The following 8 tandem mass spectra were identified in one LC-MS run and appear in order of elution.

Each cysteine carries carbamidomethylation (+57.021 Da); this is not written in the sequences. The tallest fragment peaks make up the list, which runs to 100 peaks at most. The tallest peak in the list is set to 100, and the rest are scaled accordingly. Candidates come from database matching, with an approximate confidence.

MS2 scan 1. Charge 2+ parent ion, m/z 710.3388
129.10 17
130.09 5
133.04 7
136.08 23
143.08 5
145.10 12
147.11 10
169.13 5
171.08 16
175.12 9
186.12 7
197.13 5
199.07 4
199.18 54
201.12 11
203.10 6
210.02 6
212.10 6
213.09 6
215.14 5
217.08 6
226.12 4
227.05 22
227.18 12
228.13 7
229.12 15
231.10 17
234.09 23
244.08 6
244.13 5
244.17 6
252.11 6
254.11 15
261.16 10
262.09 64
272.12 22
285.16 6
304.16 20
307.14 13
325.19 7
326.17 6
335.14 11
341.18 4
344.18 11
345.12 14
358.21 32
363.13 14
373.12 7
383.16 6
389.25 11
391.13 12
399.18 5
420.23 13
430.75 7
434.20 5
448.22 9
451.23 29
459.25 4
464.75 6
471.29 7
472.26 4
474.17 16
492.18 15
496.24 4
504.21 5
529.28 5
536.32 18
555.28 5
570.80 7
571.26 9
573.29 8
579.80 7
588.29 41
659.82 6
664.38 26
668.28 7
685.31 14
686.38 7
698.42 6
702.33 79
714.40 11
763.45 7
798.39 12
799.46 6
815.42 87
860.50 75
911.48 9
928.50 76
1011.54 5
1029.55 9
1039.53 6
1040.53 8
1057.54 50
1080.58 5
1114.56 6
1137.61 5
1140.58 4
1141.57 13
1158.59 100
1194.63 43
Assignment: TCTELLNHFRE
Confidence in the match: confident, 99%
Peak assignments: 133.04 = immonium C(cam), 203.10 = internal TE-CO, 213.09 = internal TE-H2O, 228.13 = internal LN, 231.10 = internal TE, 234.09 = a2, 244.08 = b2-H2O, 252.11 = internal NH, 262.09 = b2, 304.16 = y2, 326.17 = internal TEL-H2O, 335.14 = a3, 344.18 = internal TEL, 345.12 = b3-H2O, 363.13 = b3, 373.12 = internal CTE-H2O, 391.13 = internal CTE, 399.18 = internal NHF, 434.20 = y3-NH3, 451.23 = y3, 464.75 = y7++, 474.17 = b4-H2O, 492.18 = b4, 504.21 = internal CTEL, 529.28 = y8++, 555.28 = internal NHFR, 570.80 = y9-H2O++, 571.26 = y4-NH3, 579.80 = y9++, 588.29 = y4, 659.82 = y10++, 685.31 = y5-NH3, 702.33 = y5, 798.39 = y6-NH3, 815.42 = y6, 911.48 = y7-NH3, 928.50 = y7, 1039.53 = y8-H2O, 1040.53 = y8-NH3, 1057.54 = y8, 1140.58 = y9-H2O, 1141.57 = y9-NH3, 1158.59 = y9
Likely co-fragmented peptide: IIGGGYPVGAFGGKK, charge 2, m/z 710.90; its peaks: 147.11 = y1, 227.18 = b2, 389.25 = y4, 536.32 = y5, 664.38 = y7, 763.45 = y8, 860.50 = y9, 1080.58 = y11, 1137.61 = y12, 1194.63 = y13

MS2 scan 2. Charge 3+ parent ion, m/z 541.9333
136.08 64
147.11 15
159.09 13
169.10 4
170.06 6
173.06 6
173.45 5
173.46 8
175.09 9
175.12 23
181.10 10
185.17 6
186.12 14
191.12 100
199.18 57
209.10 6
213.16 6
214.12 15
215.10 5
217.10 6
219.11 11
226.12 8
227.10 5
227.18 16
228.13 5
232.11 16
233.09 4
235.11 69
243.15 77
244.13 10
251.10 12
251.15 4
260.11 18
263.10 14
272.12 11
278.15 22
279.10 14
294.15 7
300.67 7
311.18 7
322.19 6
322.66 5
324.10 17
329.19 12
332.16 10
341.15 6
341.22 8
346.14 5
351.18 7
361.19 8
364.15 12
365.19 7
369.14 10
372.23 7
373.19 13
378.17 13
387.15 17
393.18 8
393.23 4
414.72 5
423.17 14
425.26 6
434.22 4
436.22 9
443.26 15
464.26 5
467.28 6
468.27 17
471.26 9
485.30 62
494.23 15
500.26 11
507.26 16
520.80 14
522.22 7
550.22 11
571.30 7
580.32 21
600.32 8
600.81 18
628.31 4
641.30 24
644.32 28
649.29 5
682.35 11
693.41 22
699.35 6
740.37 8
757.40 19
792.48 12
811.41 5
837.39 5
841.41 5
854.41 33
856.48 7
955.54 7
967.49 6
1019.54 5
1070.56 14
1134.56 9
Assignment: AFDGVDYVIHAAAM[+15.9949]K
Confidence in the match: confident, 99%
Peak assignments: 136.08 = immonium Y, 147.11 = y1, 191.12 = a2, 214.12 = internal AAA, 219.11 = b2, 272.12 = internal DGV, 294.15 = y2, 322.19 = internal IHA, 322.66 = y6++, 351.18 = internal HAAA, 365.19 = y3, 372.23 = y4-CH4SO, 378.17 = internal VDY, 387.15 = internal DGVD, 393.23 = internal IHAA, 436.22 = y4, 443.26 = y5-CH4SO, 507.26 = y5, 580.32 = y6-CH4SO, 644.32 = y6, 693.41 = y7-CH4SO, 757.40 = y7, 792.48 = y8-CH4SO, 856.48 = y8, 955.54 = y9-CH4SO, 1019.54 = y9, 1070.56 = y10-CH4SO, 1134.56 = y10
Likely co-fragmented peptide: IINVFTDMK, charge 2, m/z 540.79; its peaks: 227.18 = b2, 278.15 = y2, 341.22 = b3, 393.18 = y3, 494.23 = y4, 641.30 = y5, 740.37 = y6, 854.41 = y7, 967.49 = y8

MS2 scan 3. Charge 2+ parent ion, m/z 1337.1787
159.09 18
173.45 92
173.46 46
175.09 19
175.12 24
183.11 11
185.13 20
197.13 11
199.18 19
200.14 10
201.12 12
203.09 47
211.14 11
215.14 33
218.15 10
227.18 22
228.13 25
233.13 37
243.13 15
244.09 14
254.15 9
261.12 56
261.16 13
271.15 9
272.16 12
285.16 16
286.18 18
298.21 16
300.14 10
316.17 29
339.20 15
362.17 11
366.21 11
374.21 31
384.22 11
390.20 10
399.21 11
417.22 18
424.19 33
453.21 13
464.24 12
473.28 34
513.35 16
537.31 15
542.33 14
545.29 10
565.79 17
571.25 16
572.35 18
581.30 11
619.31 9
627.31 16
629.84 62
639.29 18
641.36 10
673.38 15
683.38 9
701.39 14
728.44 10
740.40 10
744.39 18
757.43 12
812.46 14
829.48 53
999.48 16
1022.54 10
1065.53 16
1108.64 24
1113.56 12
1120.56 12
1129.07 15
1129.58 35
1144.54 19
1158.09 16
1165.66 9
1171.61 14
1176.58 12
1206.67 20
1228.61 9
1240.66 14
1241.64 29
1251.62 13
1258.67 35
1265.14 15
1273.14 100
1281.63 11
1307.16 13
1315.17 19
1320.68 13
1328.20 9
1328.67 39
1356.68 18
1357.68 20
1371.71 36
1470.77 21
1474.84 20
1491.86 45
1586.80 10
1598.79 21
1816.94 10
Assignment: MAITPYYFSLIDLNSDRCPIRK
Confidence in the match: fairly confident, 90%
Peak assignments: 175.09 = a2, 203.09 = b2, 316.17 = b3, 399.21 = b4-H2O, 417.22 = b4, 513.35 = y4, 673.38 = y5, 812.46 = y6-NH3, 829.48 = y6, 1120.56 = y18-NH3++, 1129.07 = y18++, 1129.58 = y18++ isotope, 1240.66 = y10-H2O, 1241.64 = y10-NH3, 1258.67 = y10, 1328.67 = precursor-NH3++, 1356.68 = y11-NH3, 1357.68 = y11-NH3 isotope, 1816.94 = y15-NH3

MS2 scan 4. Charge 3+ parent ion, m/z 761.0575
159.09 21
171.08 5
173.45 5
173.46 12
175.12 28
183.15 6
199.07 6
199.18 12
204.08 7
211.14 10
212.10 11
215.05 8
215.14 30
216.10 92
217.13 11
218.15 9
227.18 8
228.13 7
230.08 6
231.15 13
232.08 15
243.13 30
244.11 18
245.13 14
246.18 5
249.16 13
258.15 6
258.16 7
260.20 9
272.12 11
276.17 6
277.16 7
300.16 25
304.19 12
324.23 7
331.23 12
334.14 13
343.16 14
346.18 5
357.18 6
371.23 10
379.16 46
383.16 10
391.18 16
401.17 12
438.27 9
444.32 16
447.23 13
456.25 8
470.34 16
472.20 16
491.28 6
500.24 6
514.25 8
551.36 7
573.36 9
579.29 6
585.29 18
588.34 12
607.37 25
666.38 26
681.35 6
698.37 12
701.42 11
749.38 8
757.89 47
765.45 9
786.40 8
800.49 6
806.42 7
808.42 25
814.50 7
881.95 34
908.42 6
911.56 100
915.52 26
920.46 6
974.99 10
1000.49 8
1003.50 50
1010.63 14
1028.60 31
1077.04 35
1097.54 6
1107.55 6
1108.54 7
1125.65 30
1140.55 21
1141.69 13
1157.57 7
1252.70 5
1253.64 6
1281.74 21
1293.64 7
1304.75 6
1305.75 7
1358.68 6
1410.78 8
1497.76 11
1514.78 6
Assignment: KFGWFTPFIGYSQDYLRR
Confidence in the match: confident, 99%
Peak assignments: 159.09 = immonium W, 175.12 = y1, 258.16 = b2-H2O, 276.17 = b2, 304.19 = y4++, 346.18 = internal FTP, 379.16 = internal YSQ, 391.18 = internal FGW, 579.29 = y9++, 607.37 = y4, 749.38 = b6-H2O, 757.89 = y12++, 808.42 = y13++, 881.95 = y14++, 920.46 = y7-NH3, 974.99 = y15++, 1003.50 = y16++, 1077.04 = y17++, 1140.55 = y9-NH3, 1157.57 = y9, 1253.64 = y10-NH3, 1497.76 = y12-NH3, 1514.78 = y12

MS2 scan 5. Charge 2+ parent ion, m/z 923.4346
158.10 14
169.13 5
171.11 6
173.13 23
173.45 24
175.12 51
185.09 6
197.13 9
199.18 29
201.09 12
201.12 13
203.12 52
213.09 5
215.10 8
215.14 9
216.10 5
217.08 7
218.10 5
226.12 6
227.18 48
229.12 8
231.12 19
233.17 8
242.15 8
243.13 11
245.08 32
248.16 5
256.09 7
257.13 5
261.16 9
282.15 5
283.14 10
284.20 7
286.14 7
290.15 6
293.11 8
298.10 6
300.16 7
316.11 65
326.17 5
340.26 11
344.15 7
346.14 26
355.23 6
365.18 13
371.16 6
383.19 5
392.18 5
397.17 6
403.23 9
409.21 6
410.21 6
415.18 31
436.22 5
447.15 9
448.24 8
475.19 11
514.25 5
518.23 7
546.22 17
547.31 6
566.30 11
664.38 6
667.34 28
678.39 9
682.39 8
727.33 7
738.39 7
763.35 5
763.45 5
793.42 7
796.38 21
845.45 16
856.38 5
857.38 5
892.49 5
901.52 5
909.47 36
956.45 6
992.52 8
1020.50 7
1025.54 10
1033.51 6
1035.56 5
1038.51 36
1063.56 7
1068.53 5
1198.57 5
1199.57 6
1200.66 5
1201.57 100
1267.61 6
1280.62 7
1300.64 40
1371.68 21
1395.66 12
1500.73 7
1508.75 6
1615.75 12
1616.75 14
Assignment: MVDEAVYELETYLDR
Confidence in the match: confident, 99%
Peak assignments: 175.12 = y1, 203.12 = a2, 231.12 = b2, 282.15 = internal EAV-H2O, 290.15 = y2, 298.10 = internal DEA-H2O, 300.16 = internal EAV, 316.11 = internal DEA, 344.15 = internal VDE, 346.14 = b3, 392.18 = internal VYE, 403.23 = y3, 415.18 = internal VDEA, 475.19 = b4, 518.23 = a5, 546.22 = b5, 566.30 = y4, 667.34 = y5, 796.38 = y6, 909.47 = y7, 1020.50 = y8-H2O, 1038.51 = y8, 1201.57 = y9, 1300.64 = y10, 1371.68 = y11, 1500.73 = y12, 1615.75 = y13, 1616.75 = y13 isotope

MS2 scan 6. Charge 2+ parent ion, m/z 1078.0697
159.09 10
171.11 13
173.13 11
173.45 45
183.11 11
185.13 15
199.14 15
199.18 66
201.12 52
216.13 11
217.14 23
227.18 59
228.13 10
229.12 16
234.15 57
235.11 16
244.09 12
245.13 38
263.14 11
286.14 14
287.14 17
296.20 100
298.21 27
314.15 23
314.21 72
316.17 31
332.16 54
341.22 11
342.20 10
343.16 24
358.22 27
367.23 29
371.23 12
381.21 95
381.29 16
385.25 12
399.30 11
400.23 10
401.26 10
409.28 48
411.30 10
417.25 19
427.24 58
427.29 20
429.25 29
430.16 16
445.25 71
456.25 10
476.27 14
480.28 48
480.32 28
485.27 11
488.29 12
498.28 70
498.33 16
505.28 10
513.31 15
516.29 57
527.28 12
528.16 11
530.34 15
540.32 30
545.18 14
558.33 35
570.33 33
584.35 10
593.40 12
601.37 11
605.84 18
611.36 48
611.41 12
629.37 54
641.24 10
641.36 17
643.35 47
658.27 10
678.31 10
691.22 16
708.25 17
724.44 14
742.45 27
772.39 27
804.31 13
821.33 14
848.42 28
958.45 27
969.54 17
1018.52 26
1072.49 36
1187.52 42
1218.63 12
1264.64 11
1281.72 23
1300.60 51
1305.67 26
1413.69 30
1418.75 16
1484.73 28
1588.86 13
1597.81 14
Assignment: IISLMLAILDNGEEYVFSK
Confidence in the match: confident, 99%
Peak assignments: 199.18 = a2, 216.13 = y2-H2O, 227.18 = b2, 234.15 = y2, 296.20 = b3-H2O, 298.21 = internal LAI, 314.15 = internal SLM-H2O, 314.21 = b3, 316.17 = internal MLA, 332.16 = internal SLM, 342.20 = internal ILD, 343.16 = internal LDN, 358.22 = internal LML, 381.21 = y3, 399.30 = a4, 409.28 = b4-H2O, 411.30 = internal LAIL, 427.29 = b4, 429.25 = internal LMLA, 430.16 = internal NGEE, 445.25 = internal ISLM, 456.25 = internal ILDN, 480.28 = y4, 530.34 = a5, 540.32 = b5-H2O, 558.33 = b5, 643.35 = y5, 724.44 = b7-H2O, 742.45 = b7, 772.39 = y6, 958.45 = y8, 1072.49 = y9, 1187.52 = y10, 1300.60 = y11, 1413.69 = y12, 1484.73 = y13, 1597.81 = y14

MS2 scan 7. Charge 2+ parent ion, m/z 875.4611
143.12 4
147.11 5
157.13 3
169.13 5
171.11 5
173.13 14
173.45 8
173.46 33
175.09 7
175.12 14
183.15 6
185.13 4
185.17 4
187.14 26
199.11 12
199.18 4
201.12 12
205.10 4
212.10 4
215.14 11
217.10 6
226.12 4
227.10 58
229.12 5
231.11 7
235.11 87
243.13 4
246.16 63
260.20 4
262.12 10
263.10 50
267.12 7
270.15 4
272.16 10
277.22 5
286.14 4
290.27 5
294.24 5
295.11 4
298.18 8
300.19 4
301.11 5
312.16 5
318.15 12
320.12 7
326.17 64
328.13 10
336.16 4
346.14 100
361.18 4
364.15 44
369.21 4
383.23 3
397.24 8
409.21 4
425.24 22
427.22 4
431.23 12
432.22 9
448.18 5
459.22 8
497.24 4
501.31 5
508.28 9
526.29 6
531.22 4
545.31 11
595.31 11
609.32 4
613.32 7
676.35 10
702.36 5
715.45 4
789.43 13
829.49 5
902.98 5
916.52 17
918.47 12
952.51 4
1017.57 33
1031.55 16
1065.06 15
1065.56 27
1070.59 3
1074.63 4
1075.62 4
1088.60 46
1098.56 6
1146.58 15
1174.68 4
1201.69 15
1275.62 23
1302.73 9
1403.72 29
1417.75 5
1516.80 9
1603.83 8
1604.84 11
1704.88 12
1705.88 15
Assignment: FGGADTLATSNTIAAAIR
Confidence in the match: fairly confident, 90%
Peak assignments: 175.12 = y1, 205.10 = b2, 262.12 = b3, 448.18 = b5, 501.31 = y5, 531.22 = b6-H2O, 715.45 = y7, 829.49 = y8, 916.52 = y9, 1017.57 = y10, 1070.59 = y11-H2O, 1088.60 = y11, 1201.69 = y12, 1302.73 = y13, 1417.75 = y14

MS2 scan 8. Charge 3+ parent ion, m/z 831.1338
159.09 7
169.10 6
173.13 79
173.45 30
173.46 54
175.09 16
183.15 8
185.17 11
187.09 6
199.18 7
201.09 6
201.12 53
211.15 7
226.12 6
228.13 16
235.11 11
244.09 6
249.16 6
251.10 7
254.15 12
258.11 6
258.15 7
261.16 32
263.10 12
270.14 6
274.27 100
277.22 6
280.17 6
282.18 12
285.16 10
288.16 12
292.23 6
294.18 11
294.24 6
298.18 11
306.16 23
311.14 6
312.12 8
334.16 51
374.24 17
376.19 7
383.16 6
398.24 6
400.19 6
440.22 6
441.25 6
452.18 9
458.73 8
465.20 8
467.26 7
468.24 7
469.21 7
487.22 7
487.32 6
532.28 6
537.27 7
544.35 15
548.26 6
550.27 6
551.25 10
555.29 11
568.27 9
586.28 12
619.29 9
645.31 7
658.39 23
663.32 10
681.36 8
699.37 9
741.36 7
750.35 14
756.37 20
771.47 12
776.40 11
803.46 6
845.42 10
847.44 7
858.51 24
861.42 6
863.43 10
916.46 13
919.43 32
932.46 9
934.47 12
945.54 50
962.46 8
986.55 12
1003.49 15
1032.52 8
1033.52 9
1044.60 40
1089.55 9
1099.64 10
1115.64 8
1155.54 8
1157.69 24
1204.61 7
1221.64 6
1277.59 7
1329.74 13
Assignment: SISPLSMYALASILVSSLNGLINK
Confidence in the match: confident, 99%
Peak assignments: 173.13 = a2, 201.12 = b2, 261.16 = y2, 270.14 = b3-H2O, 280.17 = internal ISP-H2O, 285.16 = internal LNG, 288.16 = b3, 298.18 = internal ISP, 374.24 = y3, 398.24 = internal LNGL, 487.32 = y4, 544.35 = y5, 658.39 = y6, 663.32 = internal PLSMYA, 771.47 = y7, 858.51 = y8, 861.42 = b8-H2O, 932.46 = b9-H2O, 945.54 = y9, 1044.60 = y10, 1157.69 = y11
Likely co-fragmented peptide: QAEASVLFDFADYIYSNNFFK, charge 3, m/z 830.39; its peaks: 294.18 = y2, 400.19 = b4, 441.25 = y3, 487.22 = b5, 555.29 = y4, 586.28 = b6, 699.37 = b7, 756.37 = y6, 919.43 = y7, 1032.52 = y8

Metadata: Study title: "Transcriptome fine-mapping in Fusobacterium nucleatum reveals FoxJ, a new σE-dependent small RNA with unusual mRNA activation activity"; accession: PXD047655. Sample source (organism): Fusobacterium nucleatum subsp. nucleatum ATCC 23726. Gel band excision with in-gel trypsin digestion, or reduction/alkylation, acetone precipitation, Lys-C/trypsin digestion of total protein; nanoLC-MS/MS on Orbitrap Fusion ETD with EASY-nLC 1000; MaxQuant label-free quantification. The sample: strain: ATCC 23726; material: cells; genome: NZ_CP028109.1. Proteins were subjected to digestion with trypsin. Peptides were fragmented with HCD and the spectra were recorded on Orbitrap Fusion.